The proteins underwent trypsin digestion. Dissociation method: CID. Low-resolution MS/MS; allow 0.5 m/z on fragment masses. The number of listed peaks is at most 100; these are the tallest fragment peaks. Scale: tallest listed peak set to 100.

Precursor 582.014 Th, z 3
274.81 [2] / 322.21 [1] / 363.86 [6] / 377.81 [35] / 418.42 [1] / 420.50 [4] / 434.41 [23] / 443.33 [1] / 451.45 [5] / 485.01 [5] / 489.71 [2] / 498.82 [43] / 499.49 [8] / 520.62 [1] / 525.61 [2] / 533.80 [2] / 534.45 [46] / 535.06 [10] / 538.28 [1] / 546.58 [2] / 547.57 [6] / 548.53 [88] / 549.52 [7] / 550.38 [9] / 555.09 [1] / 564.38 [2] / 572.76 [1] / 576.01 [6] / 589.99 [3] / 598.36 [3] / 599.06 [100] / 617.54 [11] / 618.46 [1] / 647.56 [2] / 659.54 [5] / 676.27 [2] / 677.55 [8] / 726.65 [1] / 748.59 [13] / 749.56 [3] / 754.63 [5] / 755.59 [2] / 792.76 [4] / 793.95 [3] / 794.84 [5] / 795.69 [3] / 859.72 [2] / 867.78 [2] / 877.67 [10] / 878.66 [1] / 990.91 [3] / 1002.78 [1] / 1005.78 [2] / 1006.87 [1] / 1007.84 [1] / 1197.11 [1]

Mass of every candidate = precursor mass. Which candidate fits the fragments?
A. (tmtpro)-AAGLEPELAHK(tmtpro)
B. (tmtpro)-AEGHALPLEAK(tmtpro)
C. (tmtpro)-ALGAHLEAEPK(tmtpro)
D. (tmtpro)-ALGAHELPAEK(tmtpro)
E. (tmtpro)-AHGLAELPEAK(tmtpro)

C = (tmtpro)-ALGAHLEAEPK(tmtpro). Matching b and y ions: 6 for A, 3 for B, 20 for C, 12 for D and 8 for E.

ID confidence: 0.99
Explained peaks:
274.81: y2++
377.81: b5++
434.41: b6++ or y1-NH3
451.45: y1
498.82: b7++
534.45: b8++
548.53: y2
549.52: y2 isotope
589.99: b9-H2O++
599.06: b9++
617.54: b4
618.46: b4 isotope
647.56: b10++
659.54: y3-H2O
677.55: y3
748.59: y4
749.56: y4 isotope
754.63: b5
755.59: b5 isotope
877.67: y5
878.66: y5 isotope